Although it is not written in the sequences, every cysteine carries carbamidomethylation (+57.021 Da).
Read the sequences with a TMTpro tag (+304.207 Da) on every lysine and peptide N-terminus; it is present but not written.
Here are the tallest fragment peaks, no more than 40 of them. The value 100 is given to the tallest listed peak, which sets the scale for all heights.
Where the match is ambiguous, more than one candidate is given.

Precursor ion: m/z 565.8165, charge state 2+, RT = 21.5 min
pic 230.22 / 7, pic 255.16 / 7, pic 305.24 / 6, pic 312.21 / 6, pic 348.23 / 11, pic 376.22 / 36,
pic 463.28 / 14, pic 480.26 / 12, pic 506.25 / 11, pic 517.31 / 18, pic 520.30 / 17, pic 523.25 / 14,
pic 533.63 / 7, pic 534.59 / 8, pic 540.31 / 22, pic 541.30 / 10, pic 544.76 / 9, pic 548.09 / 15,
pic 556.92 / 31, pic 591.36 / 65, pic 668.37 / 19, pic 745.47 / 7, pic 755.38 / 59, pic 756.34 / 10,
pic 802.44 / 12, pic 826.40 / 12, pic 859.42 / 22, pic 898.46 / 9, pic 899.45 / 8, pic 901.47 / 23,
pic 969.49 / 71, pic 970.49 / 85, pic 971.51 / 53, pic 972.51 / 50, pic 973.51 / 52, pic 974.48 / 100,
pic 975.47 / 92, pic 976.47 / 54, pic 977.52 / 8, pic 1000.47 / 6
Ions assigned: y(6) 540.31 | y(8) 668.37 | y(9) 755.38 | b(1) 376.22 | b(2) 463.28 | b(3) 520.30 | b(4) 591.36 | b(6) 745.47 | b(7) 802.44 | b(8) 859.42 | y(2)-NH3 255.16 | y(3)-NH3 312.21 | y(6)-NH3 523.25 | a(1) 348.23 | precursor-H2O(2+) 556.92 | y(6) M+1 541.30 | y(9) M+1 756.34
Putative peptide: ASGAPGGGPR, 99%
Calculated monoisotopic mass: 1129.6165 Da; Share of listed intensity explained: 34%; Cleavages seen: 7 of 9; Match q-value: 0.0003; Order not shown by the fragments: P5-G6, P9-R10

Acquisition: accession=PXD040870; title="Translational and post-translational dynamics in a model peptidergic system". Taxon: Rattus norvegicus. The sample: strain: Sprague Dawley; material: supraoptic nucleus (neuronal cell bodies); group: treatments mixed within TMT plex: control and 48 h water deprivation; fraction: 12. Peptides were produced with trypsin as the protease. Precursors were fragmented using CID; instrument: Orbitrap Fusion Lumos. Expect fragment mass errors of up to 0.5 m/z.